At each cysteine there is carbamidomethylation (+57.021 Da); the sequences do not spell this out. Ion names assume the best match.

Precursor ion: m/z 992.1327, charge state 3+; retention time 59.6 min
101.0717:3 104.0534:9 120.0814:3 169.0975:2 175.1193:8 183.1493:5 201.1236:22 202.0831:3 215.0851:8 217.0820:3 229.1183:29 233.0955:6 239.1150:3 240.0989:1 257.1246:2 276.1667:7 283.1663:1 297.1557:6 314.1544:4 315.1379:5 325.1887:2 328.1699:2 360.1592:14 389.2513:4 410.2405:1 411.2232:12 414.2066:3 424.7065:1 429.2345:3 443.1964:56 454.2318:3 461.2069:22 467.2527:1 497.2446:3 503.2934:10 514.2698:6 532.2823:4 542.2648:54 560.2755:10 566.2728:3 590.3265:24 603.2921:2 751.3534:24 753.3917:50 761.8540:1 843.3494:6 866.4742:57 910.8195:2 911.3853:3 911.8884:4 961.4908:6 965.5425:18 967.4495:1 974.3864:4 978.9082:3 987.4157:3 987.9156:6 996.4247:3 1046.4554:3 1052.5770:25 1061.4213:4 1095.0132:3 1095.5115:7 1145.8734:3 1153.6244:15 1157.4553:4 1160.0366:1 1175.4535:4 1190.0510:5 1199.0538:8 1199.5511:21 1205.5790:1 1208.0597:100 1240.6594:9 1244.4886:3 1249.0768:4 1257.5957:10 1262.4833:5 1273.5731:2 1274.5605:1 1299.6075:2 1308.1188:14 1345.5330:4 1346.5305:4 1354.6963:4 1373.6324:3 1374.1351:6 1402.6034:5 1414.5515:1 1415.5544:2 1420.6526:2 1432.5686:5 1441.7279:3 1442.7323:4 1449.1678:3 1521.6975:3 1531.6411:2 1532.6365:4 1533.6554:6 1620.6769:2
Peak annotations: y1 +R 175.1193; y2 +T 276.1667; y3 +L 389.2513; y4 +N 503.2934; y5 +S 590.3265; y6 +Y 753.3917; y7 +I 866.4742; y8 +V 965.5425; y9 +S 1052.5770; y10 +T 1153.6244; y11 +S 1240.6594; y12 +N 1354.6963; y13 +S 1441.7279; y19^2 1095.0132; y21^2 +PE 1208.0597; y22^2 +V 1257.5957; y23^2 +T 1308.1188; y24^2 +M 1373.6324; b2 +DL 229.1183; b3 +M 360.1592; b4 +T 461.2069; b5 +V 560.2755; b11 1273.5731; b13 +EM 1533.6554; b14 +S 1620.6769; b16^2 +NS 911.3853; y21-H2O^2 1199.0538; y21-NH3^2 1199.5511; y22-NH3^2 1249.0768; y23-NH3^2 1299.6075; b4-H2O 443.1964; b5-H2O 542.2648; b18-H2O^2 996.4247; b19-NH3^2 1046.4554; a2 201.1236; a5 532.2823; SN internal 202.0831; MT-H2O internal 215.0851; ES internal 217.0820; MT internal 233.0955; M immonium 104.0534; b16^2 iso1 911.8884; y19^2 iso1 1095.5115; y24^2 iso1 1374.1351; y13 iso1 1442.7323
Assignment: DLMTVPESRDEEMSNSTSVIYSNLTR
How sure: 99%
Not ruled out: -
Modifications: none | Molecular formula: C122H200N34O48S2 | Calculated mass: 2973.3696 Da | Error: +2.3 ppm | Measured neutral mass: 2973.376 Da

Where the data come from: The specimen is from Homo sapiens. Recorded for this sample: strain: U2OS; material: cells; method: Q Exactive HF; fraction: F3. Protease: trypsin. Peptides were fragmented with HCD.